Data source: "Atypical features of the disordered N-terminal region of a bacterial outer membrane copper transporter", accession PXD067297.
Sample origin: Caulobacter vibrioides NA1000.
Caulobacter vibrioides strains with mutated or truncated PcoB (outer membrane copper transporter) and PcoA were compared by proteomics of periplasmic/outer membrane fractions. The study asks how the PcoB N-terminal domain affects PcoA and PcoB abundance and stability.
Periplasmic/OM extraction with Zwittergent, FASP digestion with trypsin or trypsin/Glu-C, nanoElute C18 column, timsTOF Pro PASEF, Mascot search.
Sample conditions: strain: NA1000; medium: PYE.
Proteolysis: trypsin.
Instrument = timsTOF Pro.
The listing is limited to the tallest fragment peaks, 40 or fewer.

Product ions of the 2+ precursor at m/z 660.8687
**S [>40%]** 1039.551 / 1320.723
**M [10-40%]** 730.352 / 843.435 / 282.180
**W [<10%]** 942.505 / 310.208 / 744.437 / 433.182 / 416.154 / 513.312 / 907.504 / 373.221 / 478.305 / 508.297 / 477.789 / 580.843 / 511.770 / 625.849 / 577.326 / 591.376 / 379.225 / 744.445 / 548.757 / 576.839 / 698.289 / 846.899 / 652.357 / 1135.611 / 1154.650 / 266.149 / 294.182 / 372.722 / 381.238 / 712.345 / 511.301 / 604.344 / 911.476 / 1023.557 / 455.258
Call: APIPVLPTVHYN (confident, 99%)
PTMs: none
Calculated monoisotopic mass: 1319.7238 Da
Backbone bonds with an ion: 6 of 11
Protein match: Succinate dehydrogenase flavoprotein subunit (CCNA_03642, A0A0H3CCQ9)
Residues: 346-357
Assignments: 1039.551 (y9), 1320.723 (precursor), 730.352 (y6), 843.435 (y7), 282.180 (b3), 942.505 (y8), 433.182 (y3), 416.154 (y3-NH3), 513.312 (b10++), 478.305 (b5), 511.770 (y9-NH3++), 591.376 (b6), 652.357 (precursor-NH3++), 1135.611 (y10-NH3), 712.345 (y6-H2O)